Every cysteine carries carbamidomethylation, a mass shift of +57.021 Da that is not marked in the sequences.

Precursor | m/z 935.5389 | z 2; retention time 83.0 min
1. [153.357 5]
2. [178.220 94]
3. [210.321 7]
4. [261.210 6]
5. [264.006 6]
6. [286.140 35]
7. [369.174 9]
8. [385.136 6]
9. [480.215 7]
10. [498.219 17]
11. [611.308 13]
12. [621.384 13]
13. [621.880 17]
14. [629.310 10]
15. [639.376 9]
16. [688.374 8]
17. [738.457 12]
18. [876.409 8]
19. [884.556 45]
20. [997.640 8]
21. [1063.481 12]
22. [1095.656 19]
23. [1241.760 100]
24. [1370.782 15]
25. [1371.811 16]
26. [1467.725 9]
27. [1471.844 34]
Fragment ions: 884.56: y(7), 997.64: y(8), 1241.76: y(10), 621.38: y(10)++, 1471.84: y(12), 286.14: b(3), 629.31: b(6), 611.31: b(6)-H2O, 621.88: y(10)++ isotope
Top hit: GDLITEPFLPK(+114.04)SVLVK (85%)
Modified residues: a diglycine remnant of ubiquitin on K11; Calculated mass: 1869.0611 Da; Mass error: +1.1 ppm; Explained intensity: 51%; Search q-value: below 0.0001; Order not fixed by the main ion series: G1-L3, T5-E6, P7-F8, P10-K16

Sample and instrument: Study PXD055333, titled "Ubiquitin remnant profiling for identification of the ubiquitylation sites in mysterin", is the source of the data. The sample was taken from Homo sapiens. Conditions of this sample: strain: HEK293T; material: cells; genotype: mysterin RING finger and RZ finger mutant (H4014N/H4509A) overexpression; extract: K-ε-GG ubiquitin remnant peptide enrichment. Proteins were cut into peptides with trypsin. The instrument was Orbitrap Fusion Lumos, and the fragmentation method was HCD.